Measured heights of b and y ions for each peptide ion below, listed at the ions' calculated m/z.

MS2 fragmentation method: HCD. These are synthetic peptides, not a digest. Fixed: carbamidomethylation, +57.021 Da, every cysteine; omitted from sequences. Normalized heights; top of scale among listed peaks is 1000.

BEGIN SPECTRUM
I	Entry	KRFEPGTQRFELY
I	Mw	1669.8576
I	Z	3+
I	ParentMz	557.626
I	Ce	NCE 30
688.857; 1000 (b11++)
745.399; 574 (b12++)
182.081; 392 (y1)
295.165; 81 (y2)
561.314; 68 (b4)
550.802; 47 (b9++)
855.436; 41 (y6)
624.336; 37 (b10++)
408.722; 35 (b7++)
358.198; 30 (b6++)
727.377; 28 (y5)
329.687; 27 (b5++)
555.783; 27 (y9++)
715.389; 26 (b6)
956.484; 19 (y7)
1013.505; 18 (y8)
281.161; 14 (b4++)
472.751; 10 (b8++)
1110.558; 7 (y9)
285.203; 6 (b2)
END SPECTRUM

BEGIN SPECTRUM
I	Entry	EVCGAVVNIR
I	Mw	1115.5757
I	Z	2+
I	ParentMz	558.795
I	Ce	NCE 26
444.740; 1000 (y8++)
728.441; 901 (y7)
888.472; 682 (y8)
501.314; 678 (y4)
600.383; 646 (y5)
402.246; 259 (y3)
671.420; 246 (y6)
229.118; 148 (b2)
389.149; 73 (b3)
517.208; 66 (b5)
175.119; 56 (y1)
288.203; 51 (y2)
494.274; 45 (y9++)
616.276; 33 (b6)
446.170; 14 (b4)
715.344; 7 (b7)
300.695; 5 (y5++)
336.214; 4 (y6++)
END SPECTRUM

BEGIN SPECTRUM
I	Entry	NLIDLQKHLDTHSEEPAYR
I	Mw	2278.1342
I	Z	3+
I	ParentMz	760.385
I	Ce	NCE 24
969.969; 1000 (y16++)
1026.511; 793 (y17++)
545.252; 626 (y9++)
228.134; 554 (b2)
851.389; 324 (y7)
341.218; 322 (b3)
912.455; 295 (y15++)
1190.653; 270 (b10)
727.837; 251 (y12++)
791.884; 236 (y13++)
714.883; 228 (b12++)
506.272; 227 (y4)
855.913; 212 (y14++)
887.442; 194 (b15++)
456.245; 183 (b4)
659.307; 161 (y11++)
175.119; 150 (y1)
494.728; 144 (y8++)
764.357; 128 (y6)
595.830; 125 (b10++)
758.399; 104 (b13++)
1089.496; 92 (y9)
988.448; 79 (y8)
646.354; 74 (b11++)
822.921; 73 (b14++)
635.315; 63 (y5)
602.765; 61 (y10++)
END SPECTRUM